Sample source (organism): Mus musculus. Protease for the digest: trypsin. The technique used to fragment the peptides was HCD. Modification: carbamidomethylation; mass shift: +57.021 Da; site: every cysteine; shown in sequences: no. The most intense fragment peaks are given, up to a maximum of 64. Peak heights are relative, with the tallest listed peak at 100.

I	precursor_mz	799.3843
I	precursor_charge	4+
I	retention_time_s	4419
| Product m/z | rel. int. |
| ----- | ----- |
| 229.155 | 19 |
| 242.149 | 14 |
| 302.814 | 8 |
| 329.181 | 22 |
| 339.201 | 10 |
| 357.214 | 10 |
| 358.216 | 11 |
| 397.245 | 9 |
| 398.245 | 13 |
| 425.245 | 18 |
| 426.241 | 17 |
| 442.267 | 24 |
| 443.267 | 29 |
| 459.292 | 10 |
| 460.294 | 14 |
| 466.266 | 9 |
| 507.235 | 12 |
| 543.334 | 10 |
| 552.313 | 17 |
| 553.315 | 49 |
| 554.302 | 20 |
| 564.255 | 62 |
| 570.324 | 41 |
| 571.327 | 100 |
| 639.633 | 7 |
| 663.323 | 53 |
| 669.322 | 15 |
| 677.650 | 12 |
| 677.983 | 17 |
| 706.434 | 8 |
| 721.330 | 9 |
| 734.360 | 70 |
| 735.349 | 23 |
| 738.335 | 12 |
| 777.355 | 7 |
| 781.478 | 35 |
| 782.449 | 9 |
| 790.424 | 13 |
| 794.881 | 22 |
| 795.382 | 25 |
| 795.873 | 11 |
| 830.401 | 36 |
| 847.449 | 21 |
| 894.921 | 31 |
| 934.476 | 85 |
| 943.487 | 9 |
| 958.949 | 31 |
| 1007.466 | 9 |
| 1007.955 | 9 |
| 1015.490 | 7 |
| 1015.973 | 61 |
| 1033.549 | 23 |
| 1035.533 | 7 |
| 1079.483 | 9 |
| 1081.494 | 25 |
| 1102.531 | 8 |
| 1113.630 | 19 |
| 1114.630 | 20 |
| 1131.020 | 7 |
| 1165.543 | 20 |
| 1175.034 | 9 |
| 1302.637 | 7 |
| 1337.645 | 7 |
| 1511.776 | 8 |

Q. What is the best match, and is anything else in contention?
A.
1. KEHPDRFIECYIAEQNMVSIAVGCATR [very high, 99%]

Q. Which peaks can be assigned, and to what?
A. [(507.24, "y4"), (564.26, "y5"), (639.63, "b15 3+"), (663.32, "y6"), (677.65, "b16 3+"), (677.98, "b16 3+ 13C"), (721.33, "b17 3+"), (734.36, "y7"), (738.34, "b11 2+"), (794.88, "b12 2+"), (795.38, "b12 2+ 13C"), (830.40, "b13 2+"), (847.45, "y8"), (894.92, "b14 2+"), (934.48, "y9"), (958.95, "b15 2+"), (1007.47, "b26 3+"), (1015.97, "b16 2+"), (1033.55, "y10"), (1081.49, "b17 2+"), (1131.02, "b18 2+"), (1165.54, "b19-H2O 2+")]

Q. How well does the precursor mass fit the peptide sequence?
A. Expected m/z 799.3850; deviation -0.8 ppm.

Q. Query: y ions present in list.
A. y4, y5, y6, y7, y8, y9 and y10.

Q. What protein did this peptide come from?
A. Transketolase (Tkt, P40142), residues 353 to 379.